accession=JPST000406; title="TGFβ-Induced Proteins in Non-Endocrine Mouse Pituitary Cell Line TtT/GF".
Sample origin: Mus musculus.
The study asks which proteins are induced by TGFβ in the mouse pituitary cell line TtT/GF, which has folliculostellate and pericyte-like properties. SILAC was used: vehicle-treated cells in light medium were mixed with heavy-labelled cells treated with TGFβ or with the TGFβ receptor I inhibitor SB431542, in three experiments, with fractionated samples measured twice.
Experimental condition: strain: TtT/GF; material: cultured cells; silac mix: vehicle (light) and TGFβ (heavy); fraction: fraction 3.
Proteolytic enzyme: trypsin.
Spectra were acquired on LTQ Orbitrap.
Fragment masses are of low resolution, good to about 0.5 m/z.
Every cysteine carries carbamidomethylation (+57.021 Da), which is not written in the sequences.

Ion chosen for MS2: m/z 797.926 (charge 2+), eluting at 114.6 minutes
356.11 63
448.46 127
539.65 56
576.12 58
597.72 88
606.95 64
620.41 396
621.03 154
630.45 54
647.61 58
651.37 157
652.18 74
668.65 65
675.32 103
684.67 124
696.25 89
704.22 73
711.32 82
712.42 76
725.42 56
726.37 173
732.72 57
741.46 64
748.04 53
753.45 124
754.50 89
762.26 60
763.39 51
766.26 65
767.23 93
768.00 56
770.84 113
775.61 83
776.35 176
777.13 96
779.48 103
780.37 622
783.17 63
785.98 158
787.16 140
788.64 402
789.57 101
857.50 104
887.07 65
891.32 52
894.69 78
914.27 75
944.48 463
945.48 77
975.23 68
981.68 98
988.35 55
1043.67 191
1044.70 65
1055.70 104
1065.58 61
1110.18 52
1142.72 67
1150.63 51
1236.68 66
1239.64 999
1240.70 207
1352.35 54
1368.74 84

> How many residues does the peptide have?
A total of 13 residues.

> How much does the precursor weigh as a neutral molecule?
Multiplying (m/z − 1.00728) by 2 gives a neutral mass of 1593.837 Da.

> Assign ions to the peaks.
mz,ion
356.11,b3
620.41,y10++
651.37,b6
652.18,b6 M+1
726.37,y5
741.46,y12++
788.64,precursor-H2O++
857.50,y6
944.48,y7
945.48,y7 M+1
1043.67,y8
1044.70,y8 M+1
1055.70,b9
1239.64,y10
1240.70,y10 M+1
1368.74,y11

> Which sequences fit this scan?
LLEPVVSMWDMLR(+6.02) (very strong)

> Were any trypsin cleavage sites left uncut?
Missed sites: 0.

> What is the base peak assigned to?
mz=1239.64; ion=y10; description=the last 10 residues (PVVSMWDMLR), charge 1+

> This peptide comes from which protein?
Vacuolar protein sorting-associated protein 4B (Vps4b, P46467), residues 404 to 416.

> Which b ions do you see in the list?
b3, b6 and b9.